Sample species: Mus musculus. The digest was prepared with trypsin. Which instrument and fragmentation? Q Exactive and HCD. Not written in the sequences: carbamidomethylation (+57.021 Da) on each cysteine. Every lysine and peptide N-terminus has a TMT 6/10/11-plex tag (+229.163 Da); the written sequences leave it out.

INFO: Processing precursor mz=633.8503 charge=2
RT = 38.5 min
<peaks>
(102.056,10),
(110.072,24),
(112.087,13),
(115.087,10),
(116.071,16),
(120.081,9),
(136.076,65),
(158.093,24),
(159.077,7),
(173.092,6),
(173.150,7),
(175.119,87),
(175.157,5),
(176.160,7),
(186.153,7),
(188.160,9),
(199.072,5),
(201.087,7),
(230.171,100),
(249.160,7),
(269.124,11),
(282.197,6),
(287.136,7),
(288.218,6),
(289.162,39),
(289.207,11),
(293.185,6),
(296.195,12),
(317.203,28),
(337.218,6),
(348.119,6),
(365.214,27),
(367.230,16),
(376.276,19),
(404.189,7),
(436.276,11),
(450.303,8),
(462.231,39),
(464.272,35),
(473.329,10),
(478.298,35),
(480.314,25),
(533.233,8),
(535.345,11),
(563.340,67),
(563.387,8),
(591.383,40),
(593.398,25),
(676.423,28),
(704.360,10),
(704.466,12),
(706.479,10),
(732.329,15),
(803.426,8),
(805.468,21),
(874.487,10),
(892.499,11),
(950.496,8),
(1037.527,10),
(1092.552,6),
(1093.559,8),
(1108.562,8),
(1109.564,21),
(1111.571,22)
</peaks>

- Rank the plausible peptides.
  SFVIESAER, almost certain

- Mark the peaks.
  102.056  immonium E
112.087  immonium R-NH3
120.081  immonium F
158.093  y1-NH3
175.119  y1
230.171  cleaved tag
287.136  y2-NH3
289.207  a1
317.203  b1
436.276  a2
462.231  y4
464.272  b2
535.345  a3
563.340  b3
676.423  b4
704.360  y6
803.426  y7
805.468  b5
874.487  b6-H2O
892.499  b6
950.496  y8

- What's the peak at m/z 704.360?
  The ion at m/z 704.360 is y6, corresponding to the last 6 residues (IESAER), charge 1+.

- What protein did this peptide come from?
  Myosin-binding protein C, fast-type (Mybpc2, Q5XKE0), residues 597 to 605.

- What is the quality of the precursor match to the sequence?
  m/z calculated: 633.8482. Resulting error: +3.3 ppm.